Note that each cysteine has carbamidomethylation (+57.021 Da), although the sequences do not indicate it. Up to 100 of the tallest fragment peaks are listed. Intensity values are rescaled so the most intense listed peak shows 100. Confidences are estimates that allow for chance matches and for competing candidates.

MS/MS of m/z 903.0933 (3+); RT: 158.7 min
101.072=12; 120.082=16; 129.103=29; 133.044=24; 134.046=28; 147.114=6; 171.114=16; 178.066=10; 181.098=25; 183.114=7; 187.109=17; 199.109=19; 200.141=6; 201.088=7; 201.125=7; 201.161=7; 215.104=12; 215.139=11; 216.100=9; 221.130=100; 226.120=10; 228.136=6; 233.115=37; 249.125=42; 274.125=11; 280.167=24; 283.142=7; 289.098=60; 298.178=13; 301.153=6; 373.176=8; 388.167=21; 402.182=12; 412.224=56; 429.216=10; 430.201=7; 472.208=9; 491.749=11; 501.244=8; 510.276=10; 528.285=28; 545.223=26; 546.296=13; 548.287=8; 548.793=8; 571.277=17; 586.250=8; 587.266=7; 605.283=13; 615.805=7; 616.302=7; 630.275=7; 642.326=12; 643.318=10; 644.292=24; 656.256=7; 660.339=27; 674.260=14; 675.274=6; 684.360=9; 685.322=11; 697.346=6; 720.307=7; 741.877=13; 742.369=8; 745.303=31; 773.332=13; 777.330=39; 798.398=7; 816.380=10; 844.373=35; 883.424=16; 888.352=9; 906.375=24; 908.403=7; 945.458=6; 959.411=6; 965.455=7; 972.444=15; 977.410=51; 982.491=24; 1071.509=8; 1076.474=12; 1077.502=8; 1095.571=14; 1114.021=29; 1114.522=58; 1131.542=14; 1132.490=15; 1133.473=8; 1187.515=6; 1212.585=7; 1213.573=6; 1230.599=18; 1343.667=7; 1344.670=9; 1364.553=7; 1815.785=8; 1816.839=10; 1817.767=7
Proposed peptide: TFPTVNPSTGEVICQVAEGDKEDVD (0.99)
Error: +9.2 ppm
Explained intensity: 65%
Bonds covered: 15 of 24
Species: Homo sapiens
Observed mass: 2706.258 Da
Order not shown by the fragments: T1-F2, P3-V5, P7-T9, G10-E11, C14-Q15, K21-D23
Peaks accounted for: imm(Q) at 101.072, imm(F) at 120.082, imm(C(cam)) at 133.044, y1 at 134.046, internal VA at 171.114, internal PT-H2O at 181.098, internal TV-H2O at 183.114, internal PT at 199.109, internal QV-CO at 200.141, internal AE at 201.088, internal TV at 201.125, y2-H2O at 215.104, a2 at 221.130, internal QV at 228.136, y2 at 233.115, b2 at 249.125, internal IC at 274.125, internal PTV-H2O at 280.167, internal CQ at 289.098, internal PTV at 298.178, internal GDK at 301.153, internal DKE at 373.176, internal CQV at 388.167, internal ICQ at 402.182, internal PTVN at 412.224, b4-H2O at 429.216, internal PSTGE at 472.208, b5-H2O at 528.285, b5 at 546.296, internal PSTGEV at 571.277, y5-H2O at 587.266, y5 at 605.283, b6-H2O at 642.326, b6-NH3 at 643.318, b6 at 660.339, y6 at 720.307, y7 at 777.330, y15-H2O++ at 844.373, y8-H2O at 888.352, y8 at 906.375, b9 at 945.458, y9-H2O at 959.411, y9 at 977.410, y10 at 1076.474, b11-NH3 at 1114.522, b11 at 1131.542, y11-NH3 at 1187.515, b12-H2O at 1212.585, b12-NH3 at 1213.573, b12 at 1230.599, y12 at 1364.553

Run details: The origin of the sample is Homo sapiens. The sample: method: Q Exactive, LC-MS/MS. The peptide ions were fragmented by HCD.